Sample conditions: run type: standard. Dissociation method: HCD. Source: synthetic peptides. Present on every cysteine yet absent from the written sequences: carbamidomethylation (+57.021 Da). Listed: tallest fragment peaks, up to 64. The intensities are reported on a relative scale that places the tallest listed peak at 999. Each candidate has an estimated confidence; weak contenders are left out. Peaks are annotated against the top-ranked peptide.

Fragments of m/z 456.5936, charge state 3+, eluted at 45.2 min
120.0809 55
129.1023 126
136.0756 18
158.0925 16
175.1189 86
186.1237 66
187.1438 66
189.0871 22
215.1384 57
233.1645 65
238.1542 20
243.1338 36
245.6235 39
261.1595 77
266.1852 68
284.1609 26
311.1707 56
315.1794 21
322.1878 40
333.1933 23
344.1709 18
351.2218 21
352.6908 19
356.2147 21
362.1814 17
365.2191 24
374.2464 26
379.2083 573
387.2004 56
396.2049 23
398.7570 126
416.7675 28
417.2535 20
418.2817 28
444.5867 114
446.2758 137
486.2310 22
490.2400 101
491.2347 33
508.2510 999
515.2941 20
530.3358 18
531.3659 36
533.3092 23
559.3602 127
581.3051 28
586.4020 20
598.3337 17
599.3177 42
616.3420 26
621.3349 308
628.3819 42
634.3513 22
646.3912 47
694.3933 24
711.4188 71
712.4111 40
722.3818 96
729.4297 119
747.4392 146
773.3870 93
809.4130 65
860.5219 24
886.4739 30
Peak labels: 120.0809: immonium F; 158.0925: y1-NH3; 175.1189: y1; 186.1237: b2; 187.1438: int TL-CO; 189.0871: int ST; 215.1384: int TL; 233.1645: int FL-CO; 243.1338: int LE; 245.6235: y4-H2O++; 261.1595: int FL; 311.1707: y5++; 315.1794: b3-H2O; 322.1878: y2; 333.1933: b3; 352.6908: y6-H2O++; 362.1814: y3-NH3; 365.2191: b7-H2O++; 374.2464: int FLL; 379.2083: y3; 396.2049: y7-H2O++; 418.2817: a4; 446.2758: b4; 490.2400: y4-H2O; 508.2510: y4; 531.3659: a5; 559.3602: b5; 621.3349: y5; 628.3819: b6-H2O; 646.3912: b6; 722.3818: y6; 729.4297: b7-H2O; 747.4392: b7; 809.4130: y7; 860.5219: b8
Candidate: GKFLLSTLEGFR
Assignment confidence: 99%
PTMs: none; Elemental formula: C64H102N16O17; Monoisotopic mass: 1366.7609 Da; Neutral mass: 1366.759 Da; Order taken from the database: G1-K2